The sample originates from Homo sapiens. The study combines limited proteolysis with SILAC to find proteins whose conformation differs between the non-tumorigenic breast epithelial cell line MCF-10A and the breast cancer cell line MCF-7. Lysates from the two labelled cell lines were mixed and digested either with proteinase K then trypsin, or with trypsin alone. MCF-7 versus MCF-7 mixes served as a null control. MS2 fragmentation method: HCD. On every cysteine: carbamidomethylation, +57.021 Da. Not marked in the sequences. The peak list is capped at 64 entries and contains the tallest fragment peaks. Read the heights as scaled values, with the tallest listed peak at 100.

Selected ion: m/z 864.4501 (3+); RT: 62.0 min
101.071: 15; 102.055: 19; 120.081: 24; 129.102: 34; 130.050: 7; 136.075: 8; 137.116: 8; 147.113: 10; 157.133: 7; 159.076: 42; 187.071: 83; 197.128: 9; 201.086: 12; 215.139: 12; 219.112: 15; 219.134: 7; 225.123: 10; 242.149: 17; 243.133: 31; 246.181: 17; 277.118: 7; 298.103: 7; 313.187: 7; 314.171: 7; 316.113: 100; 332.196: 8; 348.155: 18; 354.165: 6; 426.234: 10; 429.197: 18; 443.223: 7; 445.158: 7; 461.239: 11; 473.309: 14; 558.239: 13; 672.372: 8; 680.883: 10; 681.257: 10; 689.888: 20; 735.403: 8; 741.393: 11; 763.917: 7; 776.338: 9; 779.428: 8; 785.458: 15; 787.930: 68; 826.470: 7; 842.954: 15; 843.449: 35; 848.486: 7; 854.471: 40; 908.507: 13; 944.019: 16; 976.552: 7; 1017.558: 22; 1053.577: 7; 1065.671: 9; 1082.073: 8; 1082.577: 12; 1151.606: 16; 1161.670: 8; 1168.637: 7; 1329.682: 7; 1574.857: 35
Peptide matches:
- DAELEFAIQPNTTGKQLFDQVVK (99%)
Precursor error: +0.2 ppm; Bond coverage: 14 of 22; Order not shown by the fragments: D1-A2, I8-Q9, P10-T13, G14-K15, F18-D19, Q20-V21
Marked peaks:
mz,ion
101.071,immonium Q
102.055,immonium E
120.081,immonium F
129.102,y1-H2O
147.113,y1
159.076,a2
187.071,b2
201.086,internal-AE
215.139,internal-EL-CO
219.112,internal-FA
225.123,internal-EL-H2O
242.149,internal-IQ
243.133,internal-EL
246.181,y2
277.118,internal-EF
298.103,b3-H2O
313.187,internal-AIQ
314.171,internal-AEL
316.113,b3
332.196,internal-FAI
348.155,internal-EFA
429.197,b4
461.239,internal-LEFA
473.309,y4
558.239,b5
735.403,y6
776.338,b7
787.930,y14²⁺
842.954,y15-H2O²⁺
843.449,y15-NH3²⁺
848.486,y7
908.507,y16²⁺
944.019,y17²⁺
976.552,y8
1017.558,y18²⁺
1082.073,y19²⁺
1082.577,y19²⁺ iso1
1161.670,y10
1574.857,y14